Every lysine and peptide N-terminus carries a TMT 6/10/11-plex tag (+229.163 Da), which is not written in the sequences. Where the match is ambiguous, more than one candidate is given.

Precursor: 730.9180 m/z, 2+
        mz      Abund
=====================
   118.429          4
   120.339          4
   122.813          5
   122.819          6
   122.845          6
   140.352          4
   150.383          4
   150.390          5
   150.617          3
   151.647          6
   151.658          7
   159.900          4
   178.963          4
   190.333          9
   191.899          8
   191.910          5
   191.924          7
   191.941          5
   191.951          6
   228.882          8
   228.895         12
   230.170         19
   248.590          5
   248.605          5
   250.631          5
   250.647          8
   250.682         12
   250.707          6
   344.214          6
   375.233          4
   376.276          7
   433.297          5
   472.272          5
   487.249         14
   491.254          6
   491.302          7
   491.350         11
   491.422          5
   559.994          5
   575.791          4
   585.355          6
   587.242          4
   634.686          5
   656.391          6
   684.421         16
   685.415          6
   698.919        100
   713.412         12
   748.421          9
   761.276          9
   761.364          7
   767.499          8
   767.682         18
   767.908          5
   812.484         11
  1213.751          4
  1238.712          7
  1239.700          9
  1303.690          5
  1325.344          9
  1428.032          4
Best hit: NQIGAPM[Oxidation]AGK [probable]
Modified residues: oxidation on M7
Molecular formula: C57[13C]8H111N15[15N]2O18S
Precursor mass error: -0.6 ppm
Matched intensity: 39%
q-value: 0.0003
Measured neutral mass: 1459.821 Da
Fragment matches:
- tag ion, 230.17
- b1, 344.21
- y1, 376.28
- y2, 433.30
- b2, 472.27
- b3, 585.36
- y5-CH4SO, 684.42
- a5, 685.42
- parent-CH4SO++, 698.92
- b5, 713.41
- y5, 748.42
- y7-CH4SO, 812.48

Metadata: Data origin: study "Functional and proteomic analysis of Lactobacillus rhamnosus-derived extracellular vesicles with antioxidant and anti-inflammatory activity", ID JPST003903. Species of origin: Lacticaseibacillus rhamnosus. Sample conditions: strain: BS-Pro-8 (KCTC 15876BP); material: bacterial vesicles (extracellular vesicles and cell-derived vesicles, pooled); method: TMT 6-plex, nano-LC C18, Orbitrap Exploris 480; tmt channels: extracellular vesicles and cell-derived vesicles. Proteins were digested with trypsin. How were the ions fragmented? By HCD.